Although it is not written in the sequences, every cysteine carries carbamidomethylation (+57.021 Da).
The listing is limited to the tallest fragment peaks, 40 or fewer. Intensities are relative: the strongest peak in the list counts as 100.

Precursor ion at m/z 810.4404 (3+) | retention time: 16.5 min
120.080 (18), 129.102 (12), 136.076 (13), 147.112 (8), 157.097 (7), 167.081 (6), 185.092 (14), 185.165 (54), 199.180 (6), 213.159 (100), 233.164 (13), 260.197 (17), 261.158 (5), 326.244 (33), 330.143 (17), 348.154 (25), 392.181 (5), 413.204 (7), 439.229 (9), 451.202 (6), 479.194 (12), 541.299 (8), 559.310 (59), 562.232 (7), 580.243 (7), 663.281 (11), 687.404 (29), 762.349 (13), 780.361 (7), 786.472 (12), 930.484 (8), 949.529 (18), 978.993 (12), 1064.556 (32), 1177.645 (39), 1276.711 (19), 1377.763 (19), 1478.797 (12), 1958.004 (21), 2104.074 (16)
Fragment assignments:
m/z 147.112: y1 +K
m/z 260.197: y2 +L
m/z 559.310: y5 +PSD
m/z 687.404: y6 +K
m/z 786.472: y7 +V
m/z 949.529: y8 +Y
m/z 1064.556: y9 +D
m/z 1177.645: y10 +I
m/z 1276.711: y11 +V
m/z 1377.763: y12 +T
m/z 1478.797: y13 +T
m/z 930.484: y16++ +SYM
m/z 978.993: y17++ +P
m/z 2104.074: y18 +F
m/z 213.159: b2 +VL
m/z 326.244: b3 +I
m/z 129.102: y1-H2O
m/z 541.299: y5-H2O
m/z 185.165: a2
m/z 157.097: int(PS-CO)
m/z 167.081: int(PS-H2O)
m/z 185.092: int(PS)
m/z 233.164: int(IF-CO)
m/z 261.158: int(IF)
m/z 330.143: int(PSY-H2O)
m/z 348.154: int(PSY)
m/z 392.181: int(IDY)
m/z 413.204: int(PSDL)
m/z 479.194: int(PSYM)
m/z 580.243: int(PSYMT)
m/z 120.080: imm. F
m/z 136.076: imm. Y
Ranked matches:
  VLIFPSYMTTVIDYVKPSDLK 0.99
Chemical formula: C115H181N23O32S
Calculated monoisotopic mass: 2428.2964 Da
Precursor error: +1.2 ppm
Backbone bonds with an ion: 15 of 20
Observed mass: 2428.299 Da
Order taken from the database: V1-L2, S6-M8, P17-D19

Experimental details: Cell line proteomes, likely fractionated for deep coverage and in part stable isotope labelled; LC-MS/MS on Orbitrap Fusion Lumos; reprocessed with MaxQuant. The digest was prepared with trypsin. For these measurements the instrument was Orbitrap Fusion Lumos.